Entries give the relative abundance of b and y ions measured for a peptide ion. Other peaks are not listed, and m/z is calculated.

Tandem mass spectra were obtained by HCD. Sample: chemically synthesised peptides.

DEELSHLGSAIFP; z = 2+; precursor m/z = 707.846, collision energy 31
116.071/100 "y1"; 245.077/6 "b2"; 263.139/64 "y2"; 374.119/5 "b3"; 484.720/2 "b9 2+"; 520.238/2 "b10 2+"
576.780/1 "b11 2+"; 711.294/12 "b6"; 824.378/25 "b7"; 881.400/9 "b8"; 968.432/12 "b9"; 1039.469/48 "b10"
1152.553/62 "b11"; 1299.622/16 "b12"

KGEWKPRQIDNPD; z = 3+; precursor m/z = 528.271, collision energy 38
134.045/5 "y1"; 186.124/3 "b2"; 231.098/100 "y2"; 315.166/8 "b3"; 345.140/1 "y3"; 501.246/5 "b4"
505.780/5 "b8 2+"; 562.322/4 "b9 2+"; 619.836/24 "b10 2+"; 629.341/8 "b5"; 676.857/36 "b11 2+"; 725.383/8 "b12 2+"
954.464/2 "y8"

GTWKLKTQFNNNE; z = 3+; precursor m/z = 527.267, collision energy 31
148.060/100 "y1"; 159.076/37 "b2"; 262.103/6 "y2"; 345.156/28 "b3"; 357.719/4 "b6 2+"; 408.242/6 "b7 2+"
472.272/11 "b8 2+"; 473.251/16 "b4"; 545.806/28 "b9 2+"; 586.335/22 "b5"; 602.827/38 "b10 2+"; 659.849/78 "b11 2+"
714.430/12 "b6"; 716.870/33 "b12 2+"; 815.477/6 "b7"; 1090.604/4 "b9"

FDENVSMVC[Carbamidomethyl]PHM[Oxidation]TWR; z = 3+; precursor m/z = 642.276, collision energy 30
175.119/10 "y1"; 263.103/55 "b2"; 361.198/5 "y2"; 373.674/18 "y5 2+"; 392.145/12 "b3"; 422.200/18 "y6 2+"
462.246/6 "y3"; 502.215/27 "y7 2+"; 506.188/16 "b4"; 551.750/20 "y8 2+"; 605.257/8 "b5"; 609.281/9 "y4"
617.270/17 "y9 2+"; 660.786/63 "y10 2+"; 710.320/13 "y11 2+"; 746.340/8 "y5"; 767.342/9 "y12 2+"; 831.863/7 "y13 2+"
843.393/100 "y6"; 889.376/3 "y14 2+"; 1003.424/39 "y7"; 1102.492/17 "y8"; 1233.533/6 "y9"; 1320.565/9 "y10"

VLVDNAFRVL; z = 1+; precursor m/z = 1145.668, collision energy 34
213.160/15 "b2"; 231.170/1 "y2"; 312.228/3 "b3"; 387.271/5 "y3"; 427.255/3 "b4"; 534.340/4 "y4"
541.298/4 "b5"; 605.377/9 "y5"; 612.335/9 "b6"; 719.420/100 "y6"; 759.404/3 "b7"; 834.447/4 "y7"
915.505/23 "b8"; 933.515/6 "y8"; 1014.573/7 "b9"

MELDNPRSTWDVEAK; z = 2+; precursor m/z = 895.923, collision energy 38
147.113/40 "y1"; 218.150/54 "y2"; 261.090/50 "b2"; 347.193/14 "y3"; 374.174/4 "b3"; 446.261/11 "y4"
489.201/7 "b4"; 561.288/4 "y5"; 603.244/4 "b5"; 651.826/3 "y11 2+"; 673.296/7 "b11 2+"; 856.398/7 "b7"
1044.478/5 "b9"; 1188.601/7 "y10"; 1345.584/100 "b11"; 1417.671/5 "y12"; 1444.653/5 "b12"

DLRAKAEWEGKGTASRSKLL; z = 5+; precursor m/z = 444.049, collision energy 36
132.102/100 "y1"; 229.118/11 "b2"; 245.186/21 "y2"; 328.198/24 "b6 2+"; 373.228/26 "y11 3+"; 385.219/47 "b3"
387.745/24 "y7 2+"; 392.719/21 "b7 2+"; 438.269/14 "y8 2+"; 456.257/26 "b4"; 466.780/73 "y9 2+"; 478.268/25 "y13 3+"
485.759/22 "b8 2+"; 521.283/9 "y14 3+"; 559.338/29 "y11 2+"; 578.791/14 "b10 2+"; 584.352/44 "b5"; 586.308/7 "b16 3+"
623.859/14 "y12 2+"; 642.838/15 "b11 2+"; 655.389/14 "b6"; 658.017/33 "b18 3+"; 671.349/10 "b12 2+"; 703.446/17 "y6"
716.899/15 "y13 2+"; 774.483/22 "y7"; 784.431/31 "b7"; 932.552/27 "y9"

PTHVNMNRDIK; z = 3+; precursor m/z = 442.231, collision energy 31
147.113/70 "y1"; 199.108/20 "b2"; 260.197/100 "y2"; 275.143/5 "b5 2+"; 336.167/15 "b3"; 445.729/10 "y7 2+"
495.263/20 "y8 2+"; 533.248/65 "b9 2+"; 563.793/65 "y9 2+"; 589.790/5 "b10 2+"; 614.317/50 "y10 2+"; 645.368/10 "y5"
776.408/10 "y6"; 890.451/45 "y7"; 989.520/35 "y8"

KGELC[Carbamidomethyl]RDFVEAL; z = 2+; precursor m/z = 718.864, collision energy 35
132.102/75 "y1"; 186.124/14 "b2"; 203.139/57 "y2"; 315.166/18 "b3"; 332.182/4 "y3"; 372.695/2 "b6 2+"
428.250/8 "b4"; 430.208/67 "b7 2+"; 503.742/67 "b8 2+"; 553.277/68 "b9 2+"; 588.281/4 "b5"; 617.798/100 "b10 2+"
653.316/43 "b11 2+"; 744.382/5 "b6"; 849.446/7 "y7"; 859.409/28 "b7"; 1006.477/26 "b8"; 1009.477/20 "y8"
1105.546/24 "b9"; 1122.561/18 "y9"; 1234.589/28 "b10"; 1251.604/10 "y10"; 1305.626/4 "b11"; 1308.625/42 "y11"

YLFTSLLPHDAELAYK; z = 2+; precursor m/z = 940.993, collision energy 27
147.113/4 "y1"; 277.155/18 "b2"; 310.176/9 "y2"; 381.213/5 "y3"; 424.223/6 "b3"; 494.297/4 "y4"
522.261/4 "y9 2+"; 525.271/5 "b4"; 578.803/2 "y10 2+"; 612.303/4 "b5"; 623.340/2 "y5"; 678.862/2 "y12 2+"
694.377/5 "y6"; 725.387/10 "b6"; 729.385/7 "y13 2+"; 802.920/14 "y14 2+"; 809.404/4 "y7"; 838.471/7 "b7"
859.462/2 "y15 2+"; 946.463/6 "y8"; 1043.516/100 "y9"; 1156.600/22 "y10"; 1269.684/8 "y11"; 1356.716/9 "y12"
1387.689/2 "b12"; 1457.763/7 "y13"; 1500.773/2 "b13"; 1571.810/3 "b14"; 1604.832/4 "y14"; 1734.874/1 "b15"

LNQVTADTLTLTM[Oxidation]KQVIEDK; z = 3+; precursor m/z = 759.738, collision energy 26
147.113/5 "y1"; 228.134/23 "b2"; 262.140/5 "y2"; 356.193/26 "b3"; 391.182/6 "y3"; 455.261/8 "b4"
504.266/5 "y4"; 661.355/5 "y11 2+"; 717.897/2 "y12 2+"; 731.393/3 "y6"; 742.373/5 "b7"; 768.421/6 "y13 2+"
825.935/14 "y14 2+"; 861.453/23 "y15 2+"; 911.977/100 "y16 2+"; 961.511/54 "y17 2+"; 1008.538/2 "b18 2+"; 1025.540/34 "y18 2+"
1082.562/6 "y19 2+"; 1107.571/5 "y9"; 1220.656/2 "y10"; 1321.703/3 "y11"

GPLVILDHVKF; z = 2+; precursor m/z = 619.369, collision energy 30
155.081/71 "b2"; 166.086/2 "y1"; 268.166/100 "b3"; 294.181/24 "y2"; 367.234/39 "b4"; 393.250/4 "y3"
436.255/2 "y7 2+"; 480.318/16 "b5"; 485.790/3 "y8 2+"; 530.309/17 "y4"; 536.829/5 "b10 2+"; 542.332/2 "y9 2+"
590.858/6 "y10 2+"; 645.336/22 "y5"; 708.429/3 "b7"; 758.420/45 "y6"; 845.488/9 "b8"; 871.504/97 "y7"
944.556/15 "b9"; 970.572/52 "y8"; 1083.656/23 "y9"

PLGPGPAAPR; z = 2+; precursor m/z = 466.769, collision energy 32
175.119/8 "y1"; 211.144/22 "b2"; 256.153/9 "y5 2+"; 268.166/17 "b3"; 272.172/6 "y2"; 284.664/3 "y6 2+"
333.190/19 "y7 2+"; 343.209/3 "y3"; 361.701/8 "y8 2+"; 414.246/3 "y4"; 418.243/2 "y9 2+"; 422.240/2 "b5"
511.299/17 "y5"; 568.320/14 "y6"; 590.330/2 "b7"; 661.367/1 "b8"; 665.373/33 "y7"; 722.394/100 "y8"
835.478/23 "y9"

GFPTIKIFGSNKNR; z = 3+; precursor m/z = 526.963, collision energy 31
175.119/3 "y1"; 205.097/11 "b2"; 289.162/3 "y2"; 338.180/3 "y6 2+"; 411.714/3 "y7 2+"; 417.257/5 "y3"
468.257/6 "y8 2+"; 531.300/3 "y4"; 532.304/23 "y9 2+"; 588.846/26 "y10 2+"; 618.332/3 "y5"; 639.370/37 "y11 2+"
675.353/18 "y6"; 687.896/100 "y12 2+"; 761.430/3 "y13 2+"; 822.422/35 "y7"; 935.506/23 "y8"; 1063.601/6 "y9"